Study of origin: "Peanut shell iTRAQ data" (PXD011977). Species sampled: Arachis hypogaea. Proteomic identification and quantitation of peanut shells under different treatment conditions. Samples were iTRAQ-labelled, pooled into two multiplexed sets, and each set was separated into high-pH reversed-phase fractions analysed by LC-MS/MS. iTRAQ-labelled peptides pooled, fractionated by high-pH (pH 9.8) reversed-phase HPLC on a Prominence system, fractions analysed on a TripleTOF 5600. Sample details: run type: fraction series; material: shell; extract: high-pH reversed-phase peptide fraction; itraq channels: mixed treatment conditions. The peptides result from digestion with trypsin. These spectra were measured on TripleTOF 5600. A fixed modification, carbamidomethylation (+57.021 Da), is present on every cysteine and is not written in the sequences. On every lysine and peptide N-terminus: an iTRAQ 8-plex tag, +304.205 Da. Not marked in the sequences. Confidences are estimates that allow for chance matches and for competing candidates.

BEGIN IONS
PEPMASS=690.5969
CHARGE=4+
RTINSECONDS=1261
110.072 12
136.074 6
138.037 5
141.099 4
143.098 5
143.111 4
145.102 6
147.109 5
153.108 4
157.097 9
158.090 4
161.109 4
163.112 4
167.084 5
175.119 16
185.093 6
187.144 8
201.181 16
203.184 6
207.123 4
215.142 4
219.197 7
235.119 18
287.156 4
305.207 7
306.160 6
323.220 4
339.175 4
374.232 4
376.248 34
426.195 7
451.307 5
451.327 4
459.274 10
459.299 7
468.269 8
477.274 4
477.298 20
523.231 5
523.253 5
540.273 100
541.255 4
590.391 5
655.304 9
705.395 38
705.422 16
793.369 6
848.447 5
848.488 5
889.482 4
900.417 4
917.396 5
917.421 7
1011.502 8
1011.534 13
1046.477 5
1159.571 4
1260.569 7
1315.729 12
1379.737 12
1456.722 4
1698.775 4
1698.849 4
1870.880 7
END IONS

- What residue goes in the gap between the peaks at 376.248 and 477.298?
  With a residue mass of 101.048, threonine (T) matches the gap of 101.050.

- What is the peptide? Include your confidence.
  ATIDPSATIEFRPNTADDPHMR, probability 99%

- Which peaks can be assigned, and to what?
  y1 175.119 | y2 306.160 | y4 540.273 | y5 655.304 | y13²⁺ 793.369 | y14 1698.775 | y15²⁺ 900.417 | y16 1870.880 | b1 376.248 | b2 477.298 | b3 590.391 | b4 705.395 | b6 889.482 | y1-NH3 158.090 | y3-NH3 426.195 | y4-NH3 523.253 | internal-PS-CO 157.097 | internal-PS 185.093 | internal-PH-CO 207.123 | internal-PH 235.119 | H immonium 110.072

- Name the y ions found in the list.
  y1, y2, y4, y5, y13, y14, y15 and y16.

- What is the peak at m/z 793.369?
  The ion y13²⁺ gives the peak at m/z 793.369; it corresponds to the last 13 residues (EFRPNTADDPHMR), charge 2+.